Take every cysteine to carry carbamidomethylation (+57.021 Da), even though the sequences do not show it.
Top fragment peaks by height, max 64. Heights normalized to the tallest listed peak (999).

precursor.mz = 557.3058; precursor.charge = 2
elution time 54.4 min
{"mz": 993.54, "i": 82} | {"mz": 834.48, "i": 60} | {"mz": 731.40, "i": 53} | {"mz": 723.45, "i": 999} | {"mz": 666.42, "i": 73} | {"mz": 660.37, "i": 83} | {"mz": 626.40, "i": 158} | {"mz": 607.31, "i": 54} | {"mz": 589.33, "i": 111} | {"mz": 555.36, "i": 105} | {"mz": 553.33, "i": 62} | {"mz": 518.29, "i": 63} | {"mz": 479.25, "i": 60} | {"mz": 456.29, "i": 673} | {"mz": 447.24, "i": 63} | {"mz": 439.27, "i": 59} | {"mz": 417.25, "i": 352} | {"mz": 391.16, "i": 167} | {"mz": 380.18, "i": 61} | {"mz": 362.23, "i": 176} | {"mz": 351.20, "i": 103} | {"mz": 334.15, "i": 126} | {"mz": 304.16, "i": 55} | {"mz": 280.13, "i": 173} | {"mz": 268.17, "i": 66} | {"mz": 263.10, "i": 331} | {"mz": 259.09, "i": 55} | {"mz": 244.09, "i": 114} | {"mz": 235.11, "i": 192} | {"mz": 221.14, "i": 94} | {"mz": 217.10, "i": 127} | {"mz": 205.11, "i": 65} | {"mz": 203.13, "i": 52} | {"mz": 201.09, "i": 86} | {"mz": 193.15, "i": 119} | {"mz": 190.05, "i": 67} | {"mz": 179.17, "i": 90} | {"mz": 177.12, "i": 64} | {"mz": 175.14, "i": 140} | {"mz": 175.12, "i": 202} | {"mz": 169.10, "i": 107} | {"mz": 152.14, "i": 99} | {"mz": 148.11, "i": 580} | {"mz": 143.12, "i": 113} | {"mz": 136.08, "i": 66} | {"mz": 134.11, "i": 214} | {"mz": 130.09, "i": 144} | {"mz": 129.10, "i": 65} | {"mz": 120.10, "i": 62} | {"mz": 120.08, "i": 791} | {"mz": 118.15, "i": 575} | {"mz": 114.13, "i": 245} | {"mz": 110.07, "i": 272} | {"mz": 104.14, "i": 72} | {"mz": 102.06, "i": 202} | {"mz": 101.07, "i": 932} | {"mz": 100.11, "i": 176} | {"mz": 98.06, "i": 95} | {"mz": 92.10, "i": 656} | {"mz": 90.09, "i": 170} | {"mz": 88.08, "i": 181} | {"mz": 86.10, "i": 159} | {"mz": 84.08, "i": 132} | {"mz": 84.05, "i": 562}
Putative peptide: FDQPAVPLAR (prob. 99%)
Mods: none
Chemical formula: C51H80N14O14
Theoretical neutral mass: 1112.5978 Da
Precursor mass error: -0.7 ppm
Matched intensity: 45%
Cleavages seen: 6 of 9
Protein's organism: Homo sapiens
Order not shown by the fragments: F1-D2, P7-A9
Labelled peaks: 175.12 y1 | 456.29 y4 | 555.36 y5 | 626.40 y6 | 723.45 y7 | 362.23 y7(2+) | 263.10 b2 | 391.16 b3 | 439.27 y4-NH3 | 834.48 y8-NH3 | 235.11 a2 | 268.17 int(PAV) | 84.05 immonium Q-NH3 | 86.10 immonium L/I | 101.07 immonium Q | 120.08 immonium F

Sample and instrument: Source species: Homo sapiens. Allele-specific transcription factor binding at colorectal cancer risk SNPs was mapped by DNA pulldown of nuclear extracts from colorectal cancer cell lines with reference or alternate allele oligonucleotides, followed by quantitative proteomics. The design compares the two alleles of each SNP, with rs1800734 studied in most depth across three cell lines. The technique used to fragment the peptides was HCD.